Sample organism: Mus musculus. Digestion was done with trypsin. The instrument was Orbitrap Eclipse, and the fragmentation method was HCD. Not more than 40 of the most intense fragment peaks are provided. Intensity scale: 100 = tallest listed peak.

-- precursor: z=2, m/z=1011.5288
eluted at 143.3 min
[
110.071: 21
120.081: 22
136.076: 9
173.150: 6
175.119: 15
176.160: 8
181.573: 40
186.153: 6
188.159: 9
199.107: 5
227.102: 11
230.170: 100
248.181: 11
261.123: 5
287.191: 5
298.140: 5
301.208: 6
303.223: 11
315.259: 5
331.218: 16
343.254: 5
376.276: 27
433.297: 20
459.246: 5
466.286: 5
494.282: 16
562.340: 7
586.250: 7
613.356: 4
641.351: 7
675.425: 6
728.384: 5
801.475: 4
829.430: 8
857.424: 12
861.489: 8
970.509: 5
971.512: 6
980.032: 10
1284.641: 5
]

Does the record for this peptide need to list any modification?
Yes: a TMT 6/10/11-plex tag on the N-terminus, oxidation on M8 and a TMT 6/10/11-plex tag on K13.

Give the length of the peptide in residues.
13 residues in total.

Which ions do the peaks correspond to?
imm(F) (120.081) | imm(Y) (136.076) | tag ion (230.170) | a1+ (303.223) | b1+ (331.218) | y1+ (376.276) | y2+ (433.297) | a2+ (466.286) | b2+ (494.282) | y3+ (562.340) | a3+ (613.356) | b3+ (641.351) | y4+ (675.425) | b4+ (728.384) | a5+ (829.430) | b5+ (857.424) | b6+ (970.509) | b6+ M+1 (971.512)

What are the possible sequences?
1. [+229.1629]-TYFSELTM[+15.9949]ELEGK[+229.1629] (99%)

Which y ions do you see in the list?
y1, y2, y3 and y4.

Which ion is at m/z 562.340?
The peak at m/z 562.340 comes from y3+, that is, the last 3 residues (EGK), charge 1+.

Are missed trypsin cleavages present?
None present.